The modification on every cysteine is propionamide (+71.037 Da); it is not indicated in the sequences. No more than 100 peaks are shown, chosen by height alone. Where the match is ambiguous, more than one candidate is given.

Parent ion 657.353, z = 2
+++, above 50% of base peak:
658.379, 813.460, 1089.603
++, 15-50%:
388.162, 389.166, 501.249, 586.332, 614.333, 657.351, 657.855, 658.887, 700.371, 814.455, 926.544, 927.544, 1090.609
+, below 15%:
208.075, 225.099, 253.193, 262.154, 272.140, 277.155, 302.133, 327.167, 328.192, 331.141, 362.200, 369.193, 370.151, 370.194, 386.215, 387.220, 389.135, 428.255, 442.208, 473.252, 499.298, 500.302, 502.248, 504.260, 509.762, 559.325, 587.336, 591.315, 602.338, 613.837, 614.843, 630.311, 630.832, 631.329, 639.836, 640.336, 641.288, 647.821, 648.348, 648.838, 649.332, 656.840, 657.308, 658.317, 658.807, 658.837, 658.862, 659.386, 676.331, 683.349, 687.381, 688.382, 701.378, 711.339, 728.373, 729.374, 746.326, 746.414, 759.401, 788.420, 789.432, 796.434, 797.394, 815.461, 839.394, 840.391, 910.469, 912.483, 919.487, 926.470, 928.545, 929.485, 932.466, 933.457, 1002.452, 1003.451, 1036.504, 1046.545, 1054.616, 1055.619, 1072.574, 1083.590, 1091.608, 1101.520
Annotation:
y3 +PNR 386.22
y4 +L 499.30
y5 +S 586.33
y6 +N 700.37
y7 +I 813.46
y8 +I 926.54
y9 +Y 1089.60
y10 2+ +H 613.84
b2 +SH 225.10
b3 +Y 388.16
b4 +I 501.25
b5 +I 614.33
b6 +N 728.37
y2-NH3 272.14
y3-NH3 369.19
y6-NH3 683.35
y7-NH3 796.43
y9-NH3 1072.57
b3-H2O 370.15
b6-NH3 711.34
b7-H2O 797.39
b8-H2O 910.47
a4 473.25
prec-H2O 2+ 648.35
prec-NH3 2+ 648.84
prec 2+ 657.35
internal YI 277.16
internal IINS 428.26
y3 isotope 387.22
b3 isotope 389.17
y4 isotope 500.30
b4 isotope 502.25
y5 isotope 587.34
prec 2+ isotope 657.86
y6 isotope 701.38
b6 isotope 729.37
y8 isotope 927.54
y8 2nd isotope 928.55
y9 isotope 1090.61
y9 2nd isotope 1091.61
Putative peptide: SHYIINSLPNR
Est. probability: 99%
Theoretical neutral mass: 1312.6888 Da
Matched intensity: 62%
Bonds covered: 8 of 10
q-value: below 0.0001
Protein: Crk-like protein (CRKL, P46109)
Position in protein: 59-69
Protein's organism: Homo sapiens
Measured neutral mass: 1312.691 Da
Residues the ladder does not order: P9-R11

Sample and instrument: Sample organism: Homo sapiens. Enzymatic digestion was performed using trypsin. Recorded on timsTOF Pro.